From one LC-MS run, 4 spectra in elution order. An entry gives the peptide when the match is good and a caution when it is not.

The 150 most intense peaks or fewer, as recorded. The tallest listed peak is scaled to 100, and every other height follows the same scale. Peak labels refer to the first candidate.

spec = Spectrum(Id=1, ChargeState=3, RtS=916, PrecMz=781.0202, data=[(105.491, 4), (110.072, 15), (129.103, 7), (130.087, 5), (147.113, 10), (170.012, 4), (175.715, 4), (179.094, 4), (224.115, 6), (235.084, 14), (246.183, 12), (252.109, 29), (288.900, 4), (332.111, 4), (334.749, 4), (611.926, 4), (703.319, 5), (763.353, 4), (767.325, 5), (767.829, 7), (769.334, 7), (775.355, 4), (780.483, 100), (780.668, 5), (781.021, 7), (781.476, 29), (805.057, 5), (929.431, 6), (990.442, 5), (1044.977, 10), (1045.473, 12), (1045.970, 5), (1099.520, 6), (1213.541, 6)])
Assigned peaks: y1 147.11 | y2 246.18 | y9 1099.52 | y10 1213.54 | y16++ 929.43 | y19++ 1044.98 | b2 252.11 | b10 990.44 | b14++ 767.33 | y1-H2O 129.10 | y1-NH3 130.09 | b2-NH3 235.08 | a2 224.12 | int(SED) 332.11 | imm. H 110.07 | b14++ M+1 767.83 | y19++ M+1 1045.47 | y19++ M+2 1045.97
ID: NHGSSPHSSVHNYEVMSEDVK isolated at M+1 [90%]
Modified residues: none; Taxon: Saccharomyces cerevisiae; Stretches of unproven order: N1-H2, G3-S5, P6-V10, Y13-E14, V15-D19

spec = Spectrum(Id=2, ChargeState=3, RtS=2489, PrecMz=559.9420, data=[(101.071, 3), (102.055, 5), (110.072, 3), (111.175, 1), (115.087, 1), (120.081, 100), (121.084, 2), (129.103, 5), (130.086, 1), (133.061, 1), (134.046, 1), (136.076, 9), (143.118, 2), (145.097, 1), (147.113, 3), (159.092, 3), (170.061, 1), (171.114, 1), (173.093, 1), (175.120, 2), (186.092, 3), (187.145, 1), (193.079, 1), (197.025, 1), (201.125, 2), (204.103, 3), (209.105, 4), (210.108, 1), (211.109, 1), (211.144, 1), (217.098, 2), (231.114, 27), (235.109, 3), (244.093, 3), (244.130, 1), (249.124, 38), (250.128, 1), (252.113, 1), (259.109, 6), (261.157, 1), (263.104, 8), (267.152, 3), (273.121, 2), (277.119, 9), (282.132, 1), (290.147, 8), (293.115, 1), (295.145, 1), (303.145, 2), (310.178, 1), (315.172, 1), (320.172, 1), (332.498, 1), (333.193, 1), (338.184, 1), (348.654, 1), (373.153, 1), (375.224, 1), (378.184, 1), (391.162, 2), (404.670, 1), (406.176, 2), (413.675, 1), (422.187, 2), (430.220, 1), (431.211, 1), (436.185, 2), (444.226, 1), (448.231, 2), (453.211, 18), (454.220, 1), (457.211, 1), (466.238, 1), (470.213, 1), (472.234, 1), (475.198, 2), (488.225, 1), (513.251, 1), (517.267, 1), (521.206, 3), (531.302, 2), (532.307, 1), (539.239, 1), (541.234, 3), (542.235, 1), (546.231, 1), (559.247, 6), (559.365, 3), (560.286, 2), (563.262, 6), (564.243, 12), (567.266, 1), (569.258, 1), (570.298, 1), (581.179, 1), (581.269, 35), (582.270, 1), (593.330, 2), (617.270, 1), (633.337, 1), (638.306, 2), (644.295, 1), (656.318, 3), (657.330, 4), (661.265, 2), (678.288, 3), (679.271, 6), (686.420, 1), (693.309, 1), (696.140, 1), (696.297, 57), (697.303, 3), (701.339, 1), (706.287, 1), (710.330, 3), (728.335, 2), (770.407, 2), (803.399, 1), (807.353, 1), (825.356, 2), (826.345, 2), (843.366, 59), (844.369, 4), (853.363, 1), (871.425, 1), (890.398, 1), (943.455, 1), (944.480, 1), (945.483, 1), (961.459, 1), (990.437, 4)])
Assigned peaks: y1 147.11 | y2 310.18 | y3 457.21 | y4 570.30 | y5 657.33 | y6 770.41 | b2 244.13 | b4 472.23 | b6 644.30 | b7 807.35 | y1-H2O 129.10 | y1-NH3 130.09 | y5-CH4SO 593.33 | b5-H2O 569.26 | b8-H2O 890.40 | imm. Y 136.08
ID: KDIDN(+0.98)GYTLSLM(+15.99)YK [30%]

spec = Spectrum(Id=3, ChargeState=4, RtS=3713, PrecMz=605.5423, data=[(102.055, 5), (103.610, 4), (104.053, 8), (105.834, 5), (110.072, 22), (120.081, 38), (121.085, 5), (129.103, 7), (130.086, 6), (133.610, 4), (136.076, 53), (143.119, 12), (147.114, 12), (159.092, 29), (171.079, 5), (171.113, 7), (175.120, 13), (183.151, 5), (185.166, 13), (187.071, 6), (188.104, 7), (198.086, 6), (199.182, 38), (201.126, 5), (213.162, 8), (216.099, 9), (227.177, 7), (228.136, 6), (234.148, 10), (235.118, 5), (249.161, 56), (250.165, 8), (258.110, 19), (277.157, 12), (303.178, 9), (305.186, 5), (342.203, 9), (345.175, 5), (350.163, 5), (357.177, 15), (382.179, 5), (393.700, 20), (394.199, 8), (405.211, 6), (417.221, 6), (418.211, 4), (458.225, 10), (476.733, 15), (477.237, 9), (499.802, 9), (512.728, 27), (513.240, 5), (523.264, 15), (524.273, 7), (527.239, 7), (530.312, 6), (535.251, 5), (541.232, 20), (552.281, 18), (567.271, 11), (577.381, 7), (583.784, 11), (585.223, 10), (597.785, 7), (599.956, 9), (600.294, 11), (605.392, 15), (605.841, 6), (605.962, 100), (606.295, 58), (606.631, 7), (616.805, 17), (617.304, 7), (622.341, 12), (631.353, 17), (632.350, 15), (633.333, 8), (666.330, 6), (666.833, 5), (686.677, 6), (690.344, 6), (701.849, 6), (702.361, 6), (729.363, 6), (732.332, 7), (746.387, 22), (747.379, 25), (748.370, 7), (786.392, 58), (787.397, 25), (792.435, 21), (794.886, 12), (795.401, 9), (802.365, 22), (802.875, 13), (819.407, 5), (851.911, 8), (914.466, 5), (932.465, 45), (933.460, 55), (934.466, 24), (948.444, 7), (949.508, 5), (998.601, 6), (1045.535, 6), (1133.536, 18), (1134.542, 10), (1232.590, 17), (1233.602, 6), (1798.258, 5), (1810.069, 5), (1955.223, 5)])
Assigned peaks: y1 175.12 | y3 405.21 | y4 552.28 | y5++ 345.18 | y6 786.39 | y6++ 393.70 | y7 933.46 | y12+++ 513.24 | b2 216.10 | y4-NH3 535.25 | y7-H2O++ 458.23 | b2-H2O 198.09 | a2 188.10 | int(NLE) 357.18 | imm. E 102.06 | imm. M 104.05 | imm. H 110.07 | imm. F 120.08 | imm. F M+1 121.09 | y6++ M+1 394.20 | y6 M+1 787.40 | y7 M+1 934.47
ID: NTMGLIHNLEM(+15.99)NTFPHFTER isolated at M+1 [60%]; else NTM(+15.99)GLIHNLEMNTFPHFTER isolated at M+1 [30%]
The site of the modification is ambiguous.
Taxon: Saccharomyces cerevisiae

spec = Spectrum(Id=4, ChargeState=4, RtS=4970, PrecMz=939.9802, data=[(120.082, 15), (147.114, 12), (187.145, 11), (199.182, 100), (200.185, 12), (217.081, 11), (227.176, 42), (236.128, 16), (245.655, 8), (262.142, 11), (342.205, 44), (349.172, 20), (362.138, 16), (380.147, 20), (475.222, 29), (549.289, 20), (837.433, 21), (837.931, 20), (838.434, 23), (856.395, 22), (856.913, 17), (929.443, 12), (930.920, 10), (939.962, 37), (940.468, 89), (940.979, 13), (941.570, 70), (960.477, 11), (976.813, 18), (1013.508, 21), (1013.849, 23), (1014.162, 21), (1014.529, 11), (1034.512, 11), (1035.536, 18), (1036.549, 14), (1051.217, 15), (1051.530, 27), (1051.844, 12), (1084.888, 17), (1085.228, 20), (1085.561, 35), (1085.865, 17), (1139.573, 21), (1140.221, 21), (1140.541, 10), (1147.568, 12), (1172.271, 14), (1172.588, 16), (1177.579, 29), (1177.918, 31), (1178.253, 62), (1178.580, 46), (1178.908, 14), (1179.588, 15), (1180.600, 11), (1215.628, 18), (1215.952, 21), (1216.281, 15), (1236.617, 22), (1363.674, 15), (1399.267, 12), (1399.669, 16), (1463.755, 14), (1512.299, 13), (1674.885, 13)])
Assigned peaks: y1 147.11 | y2 262.14 | y3 349.17 | y5 549.29 | y9 1035.54 | y12 1236.62 | y17++ 837.43 | y30+++ 1013.51 | y31+++ 1051.22 | y32+++ 1084.89 | y34+++ 1177.58 | b2 227.18 | b3 342.21 | a2 199.18 | int(DYT-H2O) 362.14 | int(DYT) 380.15 | imm. F 120.08 | a2 M+1 200.19 | y17++ M+1 837.93 | y17++ M+2 838.43 | y30+++ M+1 1013.85 | y32+++ M+1 1085.23 | y32+++ M+2 1085.56 | y34+++ M+1 1177.92 | y34+++ M+2 1178.25 | y34+++ M+3 1178.58
ID: ILDYTIIEATAIKEDGSIVPGPSVGGSPEFITVSDK plus a calcium ion in place of two protons (+37.947 Da), site not determined [40%]

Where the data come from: Species sampled: Saccharomyces cerevisiae. Conditions of this sample: material: mitochondria; genotype: wild type; method: Orbitrap Exploris 480, DDA positive mode. The protein sample was treated with trypsin for digestion. Fragment ions were generated by HCD.